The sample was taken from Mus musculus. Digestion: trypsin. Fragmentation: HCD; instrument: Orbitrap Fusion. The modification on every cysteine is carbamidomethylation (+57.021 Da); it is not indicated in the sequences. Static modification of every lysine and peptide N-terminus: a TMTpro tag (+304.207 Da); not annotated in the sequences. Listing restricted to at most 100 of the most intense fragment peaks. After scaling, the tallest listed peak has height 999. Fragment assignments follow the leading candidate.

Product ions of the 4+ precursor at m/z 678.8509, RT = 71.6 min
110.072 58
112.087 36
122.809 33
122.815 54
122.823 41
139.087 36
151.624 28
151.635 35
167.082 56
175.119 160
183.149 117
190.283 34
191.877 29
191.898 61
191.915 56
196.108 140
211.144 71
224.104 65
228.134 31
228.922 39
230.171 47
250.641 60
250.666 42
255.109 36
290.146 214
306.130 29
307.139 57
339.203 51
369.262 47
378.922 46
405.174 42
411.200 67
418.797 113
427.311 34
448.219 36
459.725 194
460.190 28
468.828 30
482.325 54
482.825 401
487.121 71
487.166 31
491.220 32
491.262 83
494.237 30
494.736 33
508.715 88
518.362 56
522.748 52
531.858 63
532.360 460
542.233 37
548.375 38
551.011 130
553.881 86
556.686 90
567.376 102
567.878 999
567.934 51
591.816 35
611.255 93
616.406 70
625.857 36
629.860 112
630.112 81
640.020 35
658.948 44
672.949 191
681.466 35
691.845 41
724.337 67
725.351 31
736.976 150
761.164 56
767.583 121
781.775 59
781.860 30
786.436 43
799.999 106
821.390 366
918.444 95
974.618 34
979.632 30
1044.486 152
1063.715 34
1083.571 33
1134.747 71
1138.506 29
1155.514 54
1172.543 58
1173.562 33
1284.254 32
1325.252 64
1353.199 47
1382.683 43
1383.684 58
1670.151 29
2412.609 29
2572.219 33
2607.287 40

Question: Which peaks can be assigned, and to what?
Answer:
175.119	y1 +R
290.146	y2 +D
405.174	y3 +D
542.233	y4 +H
460.190	y7++ +PLS[Phospho]
508.715	y8++ +P
369.262	b1++ +K
418.797	b2++ +V
482.825	b3++ +Q
1063.715	b4 +V
532.360	b4++
1134.747	b5 +A
567.878	b5++
616.406	b6++ +P
672.949	b7++ +L
736.976	b8++ +Q
611.255	y5-H3PO4
306.130	y5-H3PO4++
724.337	y6-H3PO4
821.390	y7-H3PO4
411.200	y7-H3PO4++
918.444	y8-H3PO4
459.725	y8-H3PO4++
799.999	b10-H3PO4++
183.149	internal PL-CO
211.144	internal PL
228.134	internal VQ
339.203	internal PLQ
110.072	Imm-H
112.087	Imm-R-NH3

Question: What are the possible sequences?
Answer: KVQVAPLQGS[Phospho]PPLS[Phospho]HDDR 0.99

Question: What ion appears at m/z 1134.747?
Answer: Ion: b5. m/z: 1134.747. Corresponds to the first 5 residues (KVQVA), charge 1+.

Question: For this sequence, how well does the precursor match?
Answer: Theoretical m/z = 678.8496, thus error = +1.9 ppm.